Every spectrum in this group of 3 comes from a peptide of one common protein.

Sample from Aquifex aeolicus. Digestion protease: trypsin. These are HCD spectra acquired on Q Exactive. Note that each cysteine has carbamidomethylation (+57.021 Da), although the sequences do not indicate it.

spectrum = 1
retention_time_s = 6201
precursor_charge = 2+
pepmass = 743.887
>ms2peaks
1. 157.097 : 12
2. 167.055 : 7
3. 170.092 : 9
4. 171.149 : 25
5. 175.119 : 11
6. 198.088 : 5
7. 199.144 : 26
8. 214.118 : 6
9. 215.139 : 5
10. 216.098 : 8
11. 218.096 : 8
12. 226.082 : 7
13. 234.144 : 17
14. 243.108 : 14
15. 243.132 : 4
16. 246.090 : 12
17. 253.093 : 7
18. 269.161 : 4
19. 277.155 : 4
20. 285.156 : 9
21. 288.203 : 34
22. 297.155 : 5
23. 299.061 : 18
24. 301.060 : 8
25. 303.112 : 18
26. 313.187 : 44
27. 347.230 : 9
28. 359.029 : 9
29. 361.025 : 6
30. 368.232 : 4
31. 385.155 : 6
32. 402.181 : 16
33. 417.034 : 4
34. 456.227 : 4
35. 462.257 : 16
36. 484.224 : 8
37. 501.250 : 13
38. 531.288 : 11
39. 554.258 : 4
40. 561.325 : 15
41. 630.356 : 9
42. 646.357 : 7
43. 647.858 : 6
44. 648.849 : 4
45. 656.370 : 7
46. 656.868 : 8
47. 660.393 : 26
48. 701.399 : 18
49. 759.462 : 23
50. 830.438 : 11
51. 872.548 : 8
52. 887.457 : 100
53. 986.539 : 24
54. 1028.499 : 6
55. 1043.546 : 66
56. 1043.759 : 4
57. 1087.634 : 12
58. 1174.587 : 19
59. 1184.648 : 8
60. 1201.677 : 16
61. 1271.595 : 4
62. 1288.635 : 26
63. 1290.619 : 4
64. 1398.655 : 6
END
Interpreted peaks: y1 +R 175.119, y2 +I 288.203, y4 +QD 531.288, y5 +V 630.356, y6 +A 701.399, y7 +E 830.438, y8 +G 887.457, y10 +GV 1043.546, y11 +M 1174.587, y12 +N 1288.635, b2 +VV 199.144, b3 +N 313.187, b5 +MG 501.250, y12-NH3 1271.595, b5-NH3 484.224, a2 171.149, internal GV 157.097, internal VN 214.118, internal NM-CO 218.096, internal NM 246.090, internal NMG 303.112, internal VNMG 402.181
Sequence: VVNMGVGEAVQDIR
Confidence in the match: 99%

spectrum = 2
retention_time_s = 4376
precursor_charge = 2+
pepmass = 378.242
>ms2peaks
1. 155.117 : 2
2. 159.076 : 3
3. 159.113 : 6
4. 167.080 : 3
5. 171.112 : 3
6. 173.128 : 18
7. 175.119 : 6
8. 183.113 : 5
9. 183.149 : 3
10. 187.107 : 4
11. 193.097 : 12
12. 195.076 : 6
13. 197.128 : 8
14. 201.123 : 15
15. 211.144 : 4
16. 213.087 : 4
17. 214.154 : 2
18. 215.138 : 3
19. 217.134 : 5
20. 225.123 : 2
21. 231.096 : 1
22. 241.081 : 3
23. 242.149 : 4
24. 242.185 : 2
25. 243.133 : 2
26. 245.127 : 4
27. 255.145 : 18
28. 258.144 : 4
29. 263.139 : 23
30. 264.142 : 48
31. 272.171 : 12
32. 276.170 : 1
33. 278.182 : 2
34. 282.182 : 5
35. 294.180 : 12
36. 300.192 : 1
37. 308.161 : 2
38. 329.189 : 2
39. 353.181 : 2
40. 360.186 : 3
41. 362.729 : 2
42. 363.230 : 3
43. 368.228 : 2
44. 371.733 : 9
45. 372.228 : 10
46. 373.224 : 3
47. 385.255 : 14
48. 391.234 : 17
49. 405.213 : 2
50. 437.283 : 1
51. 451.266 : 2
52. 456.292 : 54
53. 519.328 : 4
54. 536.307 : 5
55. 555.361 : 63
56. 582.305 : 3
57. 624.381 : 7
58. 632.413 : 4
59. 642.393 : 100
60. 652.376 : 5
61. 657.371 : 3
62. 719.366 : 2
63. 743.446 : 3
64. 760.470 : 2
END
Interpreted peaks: y1 +R 175.119, y2 +P 272.171, y3 +L 385.255, y4 +A 456.292, y5 +V 555.361, y5(2+) 278.182, y6 +S 642.393, b2 +IS 201.123, b3 +V 300.192, y2-NH3 255.145, y3-NH3 368.228, y6-H2O 624.381, b2-H2O 183.113, b3-H2O 282.182, a2 173.128, internal SV-CO 159.113, internal VA 171.112, internal LP-CO 183.149, internal SV 187.107, internal LP 211.144, internal SVA 258.144
Sequence: ISVALPR
Confidence in the match: 99%

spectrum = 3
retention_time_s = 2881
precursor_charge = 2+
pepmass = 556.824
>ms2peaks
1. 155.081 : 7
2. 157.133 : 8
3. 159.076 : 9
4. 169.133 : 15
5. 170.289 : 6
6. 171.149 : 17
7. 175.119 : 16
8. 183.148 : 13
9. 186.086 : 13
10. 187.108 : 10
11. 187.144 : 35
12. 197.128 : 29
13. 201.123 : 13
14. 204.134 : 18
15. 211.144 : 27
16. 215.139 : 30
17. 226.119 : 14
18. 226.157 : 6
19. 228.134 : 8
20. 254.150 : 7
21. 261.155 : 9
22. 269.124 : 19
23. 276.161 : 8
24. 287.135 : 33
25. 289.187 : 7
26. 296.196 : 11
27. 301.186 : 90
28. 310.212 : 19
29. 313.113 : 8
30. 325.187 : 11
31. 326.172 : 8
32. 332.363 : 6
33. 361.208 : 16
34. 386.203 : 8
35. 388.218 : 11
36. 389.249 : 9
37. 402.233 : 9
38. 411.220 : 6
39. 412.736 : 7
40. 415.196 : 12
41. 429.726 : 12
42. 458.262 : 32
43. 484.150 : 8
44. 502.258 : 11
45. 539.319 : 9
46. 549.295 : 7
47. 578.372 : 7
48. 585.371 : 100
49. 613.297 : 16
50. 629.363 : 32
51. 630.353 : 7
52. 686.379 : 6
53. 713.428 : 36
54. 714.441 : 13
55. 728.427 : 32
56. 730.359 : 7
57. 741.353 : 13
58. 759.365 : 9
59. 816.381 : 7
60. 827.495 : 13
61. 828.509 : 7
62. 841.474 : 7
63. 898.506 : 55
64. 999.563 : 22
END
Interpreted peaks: y1 +R 175.119, y2 +T 276.161, y3 +I 389.249, y5 +PV 585.371, y6 +Q 713.428, y7 +Q 841.474, y8 +G 898.506, y9 +T 999.563, b2 +IT 215.139, y7-NH3(2+) 412.736, b2-H2O 197.128, b3-H2O 254.150, a2 187.144, internal TGQ-H2O 269.124, internal TGQ 287.135, internal PVI 310.212, internal QPV 325.187
Sequence: ITGQQPVITR
Confidence in the match: 99%

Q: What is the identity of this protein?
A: Large ribosomal subunit protein uL5 (rplE, O67568).

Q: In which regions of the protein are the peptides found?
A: VVNMGVGEAVQDIR (43-56), ITGQQPVITR (68-77), ISVALPR (112-118).

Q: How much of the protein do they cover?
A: Residues covered: 31; residues in the protein: 188; coverage: 16%.